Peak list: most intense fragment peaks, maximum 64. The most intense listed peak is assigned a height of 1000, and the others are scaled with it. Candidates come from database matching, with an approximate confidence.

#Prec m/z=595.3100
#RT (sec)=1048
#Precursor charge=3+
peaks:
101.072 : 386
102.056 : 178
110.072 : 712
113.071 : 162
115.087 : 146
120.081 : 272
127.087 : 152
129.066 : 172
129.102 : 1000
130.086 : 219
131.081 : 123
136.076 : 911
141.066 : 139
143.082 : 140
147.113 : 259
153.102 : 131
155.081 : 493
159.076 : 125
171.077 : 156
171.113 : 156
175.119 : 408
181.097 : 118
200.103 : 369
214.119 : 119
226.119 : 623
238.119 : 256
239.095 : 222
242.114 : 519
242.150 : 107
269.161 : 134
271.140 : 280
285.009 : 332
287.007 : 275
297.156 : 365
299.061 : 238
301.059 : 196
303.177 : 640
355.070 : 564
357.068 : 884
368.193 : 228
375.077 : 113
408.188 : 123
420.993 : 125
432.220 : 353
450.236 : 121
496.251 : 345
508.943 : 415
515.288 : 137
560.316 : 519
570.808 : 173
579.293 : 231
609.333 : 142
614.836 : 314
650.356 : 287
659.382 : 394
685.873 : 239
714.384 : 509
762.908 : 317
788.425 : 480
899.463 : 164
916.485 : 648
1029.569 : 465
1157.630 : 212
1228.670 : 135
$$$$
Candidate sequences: {"ASTPGAAAQIQEVKEQR": "fairly high"}
Modified residues: none
Monoisotopic mass: 1782.9224 Da
Precursor error: -8.0 ppm
Intensity explained: 54%
Source protein: Band 3 anion transport protein (SLC4A1, P02730)
Species: Homo sapiens
Neutral mass: 1782.908 Da
Stretches of unproven order: A1-S2
Annotated peaks: 916.485 y7, 303.177 y2, 226.119 internal-PGA, 242.114 b3-H2O, 560.316 y4, 714.384 y13++, 788.425 y6, 1029.569 y8, 508.943 y14+++, 175.119 y1, 659.382 y5, 101.072 imm Q, 200.103 internal-GAA, 297.156 internal-PGAA, 432.220 y3, 496.251 internal-PGAAAQ, 762.908 y14++, 614.836 y10++, 650.356 y11++, 271.140 internal-AAQ, 685.873 y12++, 368.193 internal-PGAAA, 1157.630 y9, 102.056 imm E, 570.808 y9-NH3++, 899.463 y7-NH3, 141.066 b2-H2O, 515.288 y8++, 1228.670 y10, 159.076 b2, 131.081 a2, 450.236 y7-NH3++, 214.119 internal-AAA

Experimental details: Species sampled: Homo sapiens. Experimental condition: material: breast tissue section, tumor-distant; clinical group: breast adenocarcinoma; method: label-free LC-MS/MS, Q Exactive. Proteins were subjected to digestion with trypsin. The technique used to fragment the peptides was HCD.